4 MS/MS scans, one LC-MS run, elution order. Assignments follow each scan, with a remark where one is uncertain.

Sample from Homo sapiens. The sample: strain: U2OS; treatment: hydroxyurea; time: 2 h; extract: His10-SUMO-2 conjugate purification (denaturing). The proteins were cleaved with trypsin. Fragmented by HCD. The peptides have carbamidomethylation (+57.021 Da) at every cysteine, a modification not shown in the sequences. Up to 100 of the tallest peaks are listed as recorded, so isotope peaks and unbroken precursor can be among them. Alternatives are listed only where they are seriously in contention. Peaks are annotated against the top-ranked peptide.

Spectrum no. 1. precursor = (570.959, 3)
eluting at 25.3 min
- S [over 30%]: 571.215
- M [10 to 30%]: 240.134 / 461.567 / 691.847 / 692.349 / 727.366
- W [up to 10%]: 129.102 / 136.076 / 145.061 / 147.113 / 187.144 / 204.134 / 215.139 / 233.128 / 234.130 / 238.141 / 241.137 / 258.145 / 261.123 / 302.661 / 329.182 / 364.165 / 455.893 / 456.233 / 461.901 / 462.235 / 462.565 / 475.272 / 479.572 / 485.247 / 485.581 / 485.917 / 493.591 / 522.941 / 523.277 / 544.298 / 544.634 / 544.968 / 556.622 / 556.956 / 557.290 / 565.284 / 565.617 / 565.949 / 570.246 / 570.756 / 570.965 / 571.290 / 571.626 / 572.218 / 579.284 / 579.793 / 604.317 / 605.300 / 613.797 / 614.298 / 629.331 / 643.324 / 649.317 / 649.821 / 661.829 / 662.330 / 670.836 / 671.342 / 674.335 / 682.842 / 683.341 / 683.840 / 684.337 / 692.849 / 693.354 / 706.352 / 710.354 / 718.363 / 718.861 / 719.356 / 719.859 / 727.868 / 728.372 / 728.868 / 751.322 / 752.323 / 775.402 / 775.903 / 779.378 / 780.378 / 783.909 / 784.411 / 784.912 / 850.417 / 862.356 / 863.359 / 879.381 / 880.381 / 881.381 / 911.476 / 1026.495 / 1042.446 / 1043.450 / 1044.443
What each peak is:
* 145.061 = b1
* 238.141 = y4++
* 240.134 = b2-H2O
* 241.137 = b2-H2O isotope
* 258.145 = b2
* 302.661 = y5++
* 329.182 = b3
* 461.567 = y12+++
* 461.901 = y12+++ isotope
* 462.235 = y12+++ 2nd isotope
* 462.565 = y12+++ 3rd isotope
* 475.272 = y4
* 485.247 = y13+++
* 485.581 = y13+++ isotope
* 485.917 = y13+++ 2nd isotope
* 522.941 = y14+++
* 523.277 = y14+++ isotope
* 565.284 = precursor-NH3+++
* 565.617 = precursor-NH3+++ isotope
* 565.949 = precursor-NH3+++ 2nd isotope
* 604.317 = y5
* 643.324 = y11++
* 682.842 = y12-H2O++
* 683.341 = y12-NH3++
* 683.840 = y12-NH3++ isotope
* 684.337 = y12-NH3++ 2nd isotope
* 691.847 = y12++
* 692.349 = y12++ isotope
* 692.849 = y12++ 2nd isotope
* 693.354 = y12++ 3rd isotope
* 718.363 = y13-H2O++
* 718.861 = y13-NH3++
* 719.356 = y13-NH3++ isotope
* 719.859 = y13-NH3++ 2nd isotope
* 727.366 = y13++
* 727.868 = y13++ isotope
* 728.372 = y13++ 2nd isotope
* 728.868 = y13++ 3rd isotope
* 775.402 = y14-NH3++
* 775.903 = y14-NH3++ isotope
* 783.909 = y14++
* 784.411 = y14++ isotope
* 784.912 = y14++ 2nd isotope
* 1026.495 = y9-NH3
Possible identities:
  (carb)-TIAPQNAPRDESRGR | confident, 99%
Probable second peptide in the scan: PYQCNICGK, charge 2, m/z 570.25; its peaks: y1 147.113, y2 204.134, b2 261.123, y3 364.165, y6 751.322, y7 879.381, y8 1042.446

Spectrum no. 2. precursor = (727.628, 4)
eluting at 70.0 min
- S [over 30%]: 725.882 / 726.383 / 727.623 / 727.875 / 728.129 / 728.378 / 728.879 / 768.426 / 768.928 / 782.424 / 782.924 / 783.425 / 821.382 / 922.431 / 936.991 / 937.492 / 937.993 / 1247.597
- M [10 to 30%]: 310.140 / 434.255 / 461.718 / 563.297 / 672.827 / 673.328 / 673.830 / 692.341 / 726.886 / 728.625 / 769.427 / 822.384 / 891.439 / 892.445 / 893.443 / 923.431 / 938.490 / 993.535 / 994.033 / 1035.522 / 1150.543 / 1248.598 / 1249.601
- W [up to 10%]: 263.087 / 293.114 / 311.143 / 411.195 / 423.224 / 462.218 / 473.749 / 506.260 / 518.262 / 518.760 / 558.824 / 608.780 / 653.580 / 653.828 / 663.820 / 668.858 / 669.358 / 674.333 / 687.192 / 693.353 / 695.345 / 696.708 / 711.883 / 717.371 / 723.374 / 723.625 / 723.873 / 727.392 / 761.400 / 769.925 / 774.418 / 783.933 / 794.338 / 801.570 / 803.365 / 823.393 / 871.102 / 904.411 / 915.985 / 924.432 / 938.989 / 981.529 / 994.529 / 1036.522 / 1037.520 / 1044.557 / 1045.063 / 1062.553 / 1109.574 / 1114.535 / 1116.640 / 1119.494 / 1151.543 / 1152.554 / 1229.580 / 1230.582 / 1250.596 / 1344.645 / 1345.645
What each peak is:
* 310.140 = internal PPD
* 311.143 = internal PPD isotope
* 411.195 = y6++
* 423.224 = internal LPPD
* 434.255 = y3
* 461.718 = y7++
* 462.218 = y7++ isotope
* 518.262 = y8++
* 518.760 = y8++ isotope
* 563.297 = y4
* 663.820 = y11-H2O++
* 668.858 = b11++
* 669.358 = b11++ isotope
* 672.827 = y11++
* 673.328 = y11++ isotope
* 673.830 = y11++ 2nd isotope
* 674.333 = y11++ 3rd isotope
* 692.341 = y5
* 717.371 = b12-NH3++
* 723.374 = precursor-NH3++++
* 723.625 = precursor-NH3++++ isotope
* 723.873 = precursor-NH3++++ 2nd isotope
* 725.882 = b12++
* 726.383 = b12++ isotope
* 726.886 = b12++ 2nd isotope
* 727.392 = b12++ 3rd isotope
* 727.623 = precursor++++
* 727.875 = precursor++++ isotope
* 728.129 = precursor++++ 2nd isotope
* 728.378 = precursor++++ 3rd isotope
* 782.424 = b13++
* 782.924 = b13++ isotope
* 783.425 = b13++ 2nd isotope
* 783.933 = b13++ 3rd isotope
* 803.365 = y6-H2O
* 821.382 = y6
* 822.384 = y6 isotope
* 823.393 = y6 2nd isotope
* 922.431 = y7
* 923.431 = y7 isotope
* 924.432 = y7 2nd isotope
* 936.991 = b16++
* 937.492 = b16++ isotope
* 937.993 = b16++ 2nd isotope
* 938.490 = b16++ 3rd isotope
* 993.535 = b17++
* 994.033 = b17++ isotope
* 994.529 = b17++ 2nd isotope
* 1035.522 = y8
* 1036.522 = y8 isotope
* 1037.520 = y8 2nd isotope
* 1150.543 = y9
* 1151.543 = y9 isotope
* 1152.554 = y9 2nd isotope
* 1229.580 = y10-H2O
* 1230.582 = y10-H2O isotope
* 1247.597 = y10
* 1248.598 = y10 isotope
* 1249.601 = y10 2nd isotope
* 1250.596 = y10 3rd isotope
* 1344.645 = y11
* 1345.645 = y11 isotope
Possible identities:
  (carb)-TFTQRSRLFVGNLPPDITEEEMRK | confident, 99%

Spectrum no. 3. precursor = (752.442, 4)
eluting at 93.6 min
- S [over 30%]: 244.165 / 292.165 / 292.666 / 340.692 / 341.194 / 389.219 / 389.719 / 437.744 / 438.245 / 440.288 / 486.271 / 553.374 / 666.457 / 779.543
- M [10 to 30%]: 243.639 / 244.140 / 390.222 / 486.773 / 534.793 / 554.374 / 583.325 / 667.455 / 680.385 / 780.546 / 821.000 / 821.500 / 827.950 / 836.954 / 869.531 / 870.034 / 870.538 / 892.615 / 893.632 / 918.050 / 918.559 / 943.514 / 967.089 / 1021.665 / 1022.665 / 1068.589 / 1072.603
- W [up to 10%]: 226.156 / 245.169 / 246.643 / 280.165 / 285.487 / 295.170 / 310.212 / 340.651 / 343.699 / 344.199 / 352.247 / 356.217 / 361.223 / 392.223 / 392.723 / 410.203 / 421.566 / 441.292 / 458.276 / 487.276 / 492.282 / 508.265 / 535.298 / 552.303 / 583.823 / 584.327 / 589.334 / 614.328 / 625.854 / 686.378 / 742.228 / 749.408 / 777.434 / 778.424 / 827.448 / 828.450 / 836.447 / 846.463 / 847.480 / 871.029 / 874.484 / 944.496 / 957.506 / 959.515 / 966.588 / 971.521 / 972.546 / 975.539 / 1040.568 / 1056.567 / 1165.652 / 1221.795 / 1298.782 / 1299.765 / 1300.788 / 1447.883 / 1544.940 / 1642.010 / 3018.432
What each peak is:
* 226.156 = y2-H2O
* 244.165 = y2
* 245.169 = y2 isotope
* 280.165 = b3-H2O
* 292.165 = internal PPP
* 310.212 = internal LPV
* 356.217 = internal LEL
* 389.219 = internal PPPP
* 390.222 = internal PPPP isotope
* 410.203 = internal PPQS
* 440.288 = y4
* 441.292 = y4 isotope
* 486.271 = internal PPPPP
* 487.276 = internal PPPPP isotope
* 492.282 = b5
* 553.374 = y5
* 554.374 = y5 isotope
* 583.325 = internal PPPPPP
* 584.327 = internal PPPPPP isotope
* 589.334 = b6
* 614.328 = internal PPPPPQ
* 666.457 = y6
* 667.455 = y6 isotope
* 686.378 = b7
* 779.543 = y7
* 780.546 = y7 isotope
* 821.000 = y15++
* 821.500 = y15++ isotope
* 869.531 = y16++
* 870.034 = y16++ isotope
* 870.538 = y16++ 2nd isotope
* 892.615 = y8
* 918.050 = y17++
* 918.559 = y17++ isotope
* 966.588 = y18++
* 967.089 = y18++ isotope
* 1021.665 = y9
* 1022.665 = y9 isotope
* 1056.567 = b11-H2O
* 1221.795 = y11
Possible identities:
  VTPPPPPPPPPPPPPPPQSLELLLLPVPK picked at isotope +1 | likely, 80%
  VTPPPPPPPPPPPPPPPQ(deam)SLELLLLPVPK | unlikely, 10%
Deamidation and a 13C precursor both add about 1 Da.

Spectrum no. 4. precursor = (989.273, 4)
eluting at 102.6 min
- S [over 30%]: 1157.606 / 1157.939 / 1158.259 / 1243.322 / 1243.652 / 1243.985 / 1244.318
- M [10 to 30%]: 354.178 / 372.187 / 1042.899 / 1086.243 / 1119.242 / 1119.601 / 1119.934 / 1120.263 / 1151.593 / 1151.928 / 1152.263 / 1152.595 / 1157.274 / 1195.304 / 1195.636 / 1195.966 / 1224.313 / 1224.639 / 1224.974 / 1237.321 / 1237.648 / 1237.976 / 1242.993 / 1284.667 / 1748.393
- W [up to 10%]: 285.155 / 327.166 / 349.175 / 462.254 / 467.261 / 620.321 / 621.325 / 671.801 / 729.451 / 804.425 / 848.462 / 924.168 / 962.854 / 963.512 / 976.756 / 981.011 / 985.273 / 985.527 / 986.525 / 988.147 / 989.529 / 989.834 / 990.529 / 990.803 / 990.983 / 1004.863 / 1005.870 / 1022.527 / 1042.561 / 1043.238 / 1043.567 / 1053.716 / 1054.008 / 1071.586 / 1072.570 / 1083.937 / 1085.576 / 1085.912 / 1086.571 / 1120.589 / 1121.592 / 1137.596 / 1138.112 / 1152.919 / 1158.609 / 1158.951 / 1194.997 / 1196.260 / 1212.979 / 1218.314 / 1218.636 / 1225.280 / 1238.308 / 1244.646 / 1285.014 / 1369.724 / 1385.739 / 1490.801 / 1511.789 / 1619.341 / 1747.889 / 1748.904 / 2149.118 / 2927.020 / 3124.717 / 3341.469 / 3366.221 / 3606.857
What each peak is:
* 285.155 = b3
* 349.175 = y3
* 354.178 = b4-H2O
* 372.187 = b4
* 462.254 = y4
* 467.261 = b5-H2O
* 620.321 = y6
* 621.325 = y6 isotope
* 986.525 = y18++
* 1004.863 = y27+++
* 1042.561 = y28+++
* 1042.899 = y28+++ isotope
* 1043.238 = y28+++ 2nd isotope
* 1043.567 = y28+++ 3rd isotope
* 1071.586 = y20++
* 1085.576 = y29+++
* 1085.912 = y29+++ isotope
* 1086.243 = y29+++ 2nd isotope
* 1086.571 = y29+++ 3rd isotope
* 1119.242 = y30+++
* 1157.274 = y31+++
* 1157.606 = y31+++ isotope
* 1157.939 = y31+++ 2nd isotope
* 1242.993 = y34+++
* 1243.322 = y34+++ isotope
* 1243.652 = y34+++ 2nd isotope
* 1243.985 = y34+++ 3rd isotope
* 1284.667 = b12
* 1369.724 = y13-H2O
* 1619.341 = y29-NH3++
Possible identities:
  NLGSINTELQDVQRIMVANIEEVLQRGEALSALDSK | probable, 90%